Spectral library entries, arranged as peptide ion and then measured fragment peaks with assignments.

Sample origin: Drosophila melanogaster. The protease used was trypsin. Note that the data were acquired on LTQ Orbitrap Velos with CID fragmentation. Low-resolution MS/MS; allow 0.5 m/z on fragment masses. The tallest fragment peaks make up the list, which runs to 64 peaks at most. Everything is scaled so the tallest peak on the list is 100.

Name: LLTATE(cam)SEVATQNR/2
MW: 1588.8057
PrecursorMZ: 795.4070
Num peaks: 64
289.3 7 y2+
417.2 14 y3+
518.3 66 y4+
519.3 13 y4+ iso1
555.3 7
571.3 9 y5-H2O+
572.3 6
587.4 13
589.3 100 y5+
590.3 20 y5+ iso1
596.5 10 y10++
623.4 8
642.5 6
650.4 9
656.1 8
664.6 13
668.4 15 b6-H2O+
670.4 7 y6-H2O+
673.4 26 y12-H2O++
674.0 25
682.2 12
686.3 8 b6+
688.4 41 y6+
689.4 14 y6+ iso1
730.6 7
737.5 7
742.4 7
743.2 7
744.2 6
755.6 14
759.7 6
760.5 6
764.4 8
768.2 8
769.2 6
817.5 27 y7+
818.5 11 y7+ iso1
866.5 7
884.4 13 b8-H2O+
886.5 6 y8-H2O+
887.5 6
902.4 6 b8+
904.5 78 y8+
905.4 28 y8+ iso1
946.3 9
965.5 8
983.5 23 b9-H2O+
984.6 8 b9-H2O+ iso1
1001.5 20 b9+
1002.5 7 b9+ iso1
1036.4 6
1054.5 18 b10-H2O+
1055.5 7 b10-H2O+ iso1
1072.5 18 b10+
1073.5 9
1090.5 22 y9+
1091.6 8 y9+ iso1
1173.7 9 b11+
1174.5 6
1191.6 23 y10+
1192.6 11 y10+ iso1
1262.7 13 y11+
1363.7 10 y12+
1364.8 6 y12+ iso1
Est. probability: 0.90